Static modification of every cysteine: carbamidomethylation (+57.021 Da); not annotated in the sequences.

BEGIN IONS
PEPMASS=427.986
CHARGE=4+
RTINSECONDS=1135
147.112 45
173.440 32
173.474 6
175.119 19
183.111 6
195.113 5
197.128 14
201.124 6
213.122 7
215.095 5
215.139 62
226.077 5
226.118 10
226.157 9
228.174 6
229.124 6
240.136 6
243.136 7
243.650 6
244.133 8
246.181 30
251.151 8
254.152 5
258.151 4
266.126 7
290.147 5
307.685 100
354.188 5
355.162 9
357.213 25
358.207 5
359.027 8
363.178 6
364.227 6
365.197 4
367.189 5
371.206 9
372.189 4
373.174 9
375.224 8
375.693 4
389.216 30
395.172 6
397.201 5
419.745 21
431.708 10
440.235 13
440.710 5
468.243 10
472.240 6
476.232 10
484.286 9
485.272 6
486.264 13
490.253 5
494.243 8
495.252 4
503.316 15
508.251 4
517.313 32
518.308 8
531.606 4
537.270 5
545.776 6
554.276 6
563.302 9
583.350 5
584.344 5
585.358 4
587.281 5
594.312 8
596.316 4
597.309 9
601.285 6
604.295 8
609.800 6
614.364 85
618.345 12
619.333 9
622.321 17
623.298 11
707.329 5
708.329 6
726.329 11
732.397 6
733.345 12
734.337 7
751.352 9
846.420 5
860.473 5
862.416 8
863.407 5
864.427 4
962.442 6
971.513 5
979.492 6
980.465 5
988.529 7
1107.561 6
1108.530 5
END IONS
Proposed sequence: VKENLHQEIDKEVK
ID confidence: 0.99
PTMs: none; Monoisotopic mass: 1707.9155 Da; Matched intensity: 16%; Cleavages seen: 10 of 13; From protein: Ion-translocating oxidoreductase complex subunit B (rnfB, D5RF75); Location: 372-385; Stretches of unproven order: V1-K2, N4-L5, E8-I9
Fragment annotation:
ion	m/z
y1	147.112
b2	228.174
y4-NH3++	243.650
y2	246.181
b3	357.213
y3	375.224
y4	503.316
y9++	563.302
b5	584.344
y5	618.345
y7	860.473
y8-NH3	971.513
y8	988.529

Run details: Source organism: Fusobacterium nucleatum subsp. nucleatum ATCC 23726. Experimental condition: strain: ATCC 23726. Digestion of the proteins employed trypsin. Acquisition: HCD on Orbitrap Fusion.